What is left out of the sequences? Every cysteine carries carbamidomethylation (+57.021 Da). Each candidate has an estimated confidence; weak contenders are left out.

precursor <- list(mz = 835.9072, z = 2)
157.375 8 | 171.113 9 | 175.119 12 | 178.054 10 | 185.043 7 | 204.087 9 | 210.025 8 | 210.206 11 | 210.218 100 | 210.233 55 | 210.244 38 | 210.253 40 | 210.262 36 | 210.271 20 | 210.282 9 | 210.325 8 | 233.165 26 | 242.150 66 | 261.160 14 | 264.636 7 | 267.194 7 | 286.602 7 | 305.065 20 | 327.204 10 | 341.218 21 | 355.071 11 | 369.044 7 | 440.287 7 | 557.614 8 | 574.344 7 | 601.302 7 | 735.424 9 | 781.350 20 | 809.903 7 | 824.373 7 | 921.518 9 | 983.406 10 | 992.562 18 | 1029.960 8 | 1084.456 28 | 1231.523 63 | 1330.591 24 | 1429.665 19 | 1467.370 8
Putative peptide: LQVVFTSDFSNEER
Est. probability: 0.99
Mods: none
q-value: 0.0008
Neutral mass: 1669.800 Da
Order not fixed by the main ion series: L1-Q2, S7-D8, F9-E13
Annotation: 242.150 [b2], 1231.523 [y10], 1084.456 [y9], 1330.591 [y11], 341.218 [b3], 781.350 [y6], 1429.665 [y12], 175.119 [y1], 327.204 [internal QVV], 983.406 [y8], 440.287 [b4]

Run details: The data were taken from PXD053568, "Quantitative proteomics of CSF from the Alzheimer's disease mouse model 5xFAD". The sample derives from Mus musculus. Experimental condition: material: cerebrospinal fluid. Enzymatic digestion was performed using trypsin. The spectra come from Q Exactive HF, and fragmentation was by HCD.